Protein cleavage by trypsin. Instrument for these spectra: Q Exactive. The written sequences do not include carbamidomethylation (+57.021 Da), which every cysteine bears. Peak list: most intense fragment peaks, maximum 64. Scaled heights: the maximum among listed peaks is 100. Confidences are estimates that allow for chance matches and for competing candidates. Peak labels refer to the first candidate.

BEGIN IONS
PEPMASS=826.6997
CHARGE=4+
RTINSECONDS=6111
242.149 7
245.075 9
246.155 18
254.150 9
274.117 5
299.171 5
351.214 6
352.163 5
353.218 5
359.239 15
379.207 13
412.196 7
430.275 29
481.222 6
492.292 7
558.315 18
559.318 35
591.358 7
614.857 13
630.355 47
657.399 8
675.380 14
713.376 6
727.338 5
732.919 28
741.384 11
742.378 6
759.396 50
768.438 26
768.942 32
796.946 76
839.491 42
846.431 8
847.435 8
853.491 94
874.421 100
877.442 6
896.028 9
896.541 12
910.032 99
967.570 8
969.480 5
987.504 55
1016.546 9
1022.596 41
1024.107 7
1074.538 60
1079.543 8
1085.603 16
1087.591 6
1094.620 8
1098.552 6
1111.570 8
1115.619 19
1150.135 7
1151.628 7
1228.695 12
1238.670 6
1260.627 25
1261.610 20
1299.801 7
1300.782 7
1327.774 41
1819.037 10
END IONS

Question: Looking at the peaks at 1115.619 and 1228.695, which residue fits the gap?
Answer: gap=113.076; residue=leucine or isoleucine (L/I); residue mass=113.084

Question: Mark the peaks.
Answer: 246.155 = y2+ +AR | 359.239 = y3+ +L | 430.275 = y4+ +A | 559.318 = y5+ +E | 630.355 = y6+ +A | 759.396 = y7+ +E | 874.421 = y8+ +D | 987.504 = y9+ +L | 1074.538 = y10+ +S | 1260.627 = y11+ +W | 675.380 = b5+ | 1016.546 = b8+ +PPF | 1115.619 = b9+ +V | 558.315 = b9++ | 1228.695 = b10+ +L | 614.857 = b10++ | 1327.774 = b11+ +V | 732.919 = b12++ +H | 768.438 = b13++ +A | 796.946 = b14++ +G | 853.491 = b15++ +L | 910.032 = b16++ +L | 1022.596 = b18++ +PQ | 741.384 = y7-H2O+ | 742.378 = y7-NH3+ | 1150.135 = b20-H2O++ | 242.149 = internal-AGL | 245.075 = internal-DE | 274.117 = internal-WS | 379.207 = internal-HAGL | 412.196 = internal-PQW | 727.338 = internal-PQWSLD | 768.942 = b13++ isotope

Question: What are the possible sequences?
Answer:
#1 LLYREPPFVLVHAGLLPQWSLDEAEALAR (99%)

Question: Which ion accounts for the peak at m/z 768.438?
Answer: The peak at m/z 768.438 belongs to b13++, i.e. the first 13 residues (LLYREPPFVLVHA), charge 2+.

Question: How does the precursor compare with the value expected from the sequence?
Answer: The error is -3.6 ppm, given a calculated m/z of 826.7027.

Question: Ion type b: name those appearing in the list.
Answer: b5, b8, b9, b10, b11, b12, b13, b14, b15, b16 and b18.